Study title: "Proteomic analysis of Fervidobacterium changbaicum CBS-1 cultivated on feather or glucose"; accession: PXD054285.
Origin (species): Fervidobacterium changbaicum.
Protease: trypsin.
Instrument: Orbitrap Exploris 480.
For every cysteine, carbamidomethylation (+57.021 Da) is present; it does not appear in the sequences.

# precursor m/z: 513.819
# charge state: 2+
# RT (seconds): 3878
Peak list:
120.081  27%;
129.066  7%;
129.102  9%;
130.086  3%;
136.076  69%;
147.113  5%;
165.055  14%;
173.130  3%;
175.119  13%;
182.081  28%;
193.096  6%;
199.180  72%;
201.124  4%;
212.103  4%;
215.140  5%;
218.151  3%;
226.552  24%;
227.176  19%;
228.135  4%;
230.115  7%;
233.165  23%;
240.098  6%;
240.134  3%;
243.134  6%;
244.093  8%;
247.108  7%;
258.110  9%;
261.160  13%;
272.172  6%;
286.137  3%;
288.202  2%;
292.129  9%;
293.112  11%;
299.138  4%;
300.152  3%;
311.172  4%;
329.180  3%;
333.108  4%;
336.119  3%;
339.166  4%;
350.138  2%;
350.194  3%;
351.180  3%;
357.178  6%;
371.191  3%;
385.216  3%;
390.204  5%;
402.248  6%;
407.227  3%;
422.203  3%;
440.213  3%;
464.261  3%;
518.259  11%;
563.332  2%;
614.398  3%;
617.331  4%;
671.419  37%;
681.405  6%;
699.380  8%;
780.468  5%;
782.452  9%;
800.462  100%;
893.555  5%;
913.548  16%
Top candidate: IIEGVINLR 0.99
Modifications: none
Chemical formula: C46H83N13O13
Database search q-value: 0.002
Species: Fervidobacterium changbaicum
Stretches of unproven order: V5-I6
Fragment assignments: 800.462 = y_7, 199.180 = a_2, 671.419 = y_6, 227.176 = b_2, 913.548 = y_8, 175.119 = y_1, 782.452 = y_7-H2O, 402.248 = y_3, 614.398 = y_5, 286.137 = int. EGV, 385.216 = y_3-NH3, 288.202 = y_2